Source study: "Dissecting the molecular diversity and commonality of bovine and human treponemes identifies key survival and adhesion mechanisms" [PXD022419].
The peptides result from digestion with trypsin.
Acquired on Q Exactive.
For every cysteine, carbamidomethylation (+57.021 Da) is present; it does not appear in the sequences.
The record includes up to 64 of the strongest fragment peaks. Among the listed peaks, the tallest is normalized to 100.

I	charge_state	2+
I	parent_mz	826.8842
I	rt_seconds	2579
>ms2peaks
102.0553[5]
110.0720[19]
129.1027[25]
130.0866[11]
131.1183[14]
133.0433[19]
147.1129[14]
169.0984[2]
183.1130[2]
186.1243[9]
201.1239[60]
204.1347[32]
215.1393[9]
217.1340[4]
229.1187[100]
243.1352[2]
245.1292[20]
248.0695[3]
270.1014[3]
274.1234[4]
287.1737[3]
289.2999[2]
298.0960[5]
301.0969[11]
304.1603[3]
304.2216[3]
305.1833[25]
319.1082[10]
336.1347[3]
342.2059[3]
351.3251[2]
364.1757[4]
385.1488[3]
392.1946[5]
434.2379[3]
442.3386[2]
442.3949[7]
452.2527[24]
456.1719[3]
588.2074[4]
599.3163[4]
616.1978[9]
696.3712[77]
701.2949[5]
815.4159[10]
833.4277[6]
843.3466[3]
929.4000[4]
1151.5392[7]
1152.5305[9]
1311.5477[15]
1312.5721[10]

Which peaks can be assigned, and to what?
immonium E = 102.0553; immonium H = 110.0720; y1-H2O = 129.1027; y1-NH3 = 130.0866; immonium C(cam) = 133.0433; y1 = 147.1129; y2-H2O = 186.1243; a2 = 201.1239; y2 = 204.1347; int EI-CO = 215.1393; int PF-CO = 217.1340; b2 = 229.1187; int EI = 243.1352; int PF = 245.1292; int CS = 248.0695; int CH-CO = 270.1014; int IC = 274.1234; y3-H2O = 287.1737; int CH = 298.0960; int CSA-H2O = 301.0969; y3 = 305.1833; int CSA = 319.1082; b3 = 342.2059; int PFF = 392.1946; y4-H2O = 434.2379; y4 = 452.2527; y5 = 599.3163; y6 = 696.3712; y7-H2O = 815.4159; y7 = 833.4277; y10 = 1151.5392; y11 = 1311.5477

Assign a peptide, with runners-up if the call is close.
1. VEICSACHPFFTGK, 99%

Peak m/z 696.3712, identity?
The signal at m/z 696.3712 corresponds to y6, namely the last 6 residues (PFFTGK), charge 1+.

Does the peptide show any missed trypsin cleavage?
No missed cleavages.

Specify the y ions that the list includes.
y1, y2, y3, y4, y5, y6, y7, y10 and y11.

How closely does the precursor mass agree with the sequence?
From the calculated m/z, 826.8816, an error of +3.1 ppm follows.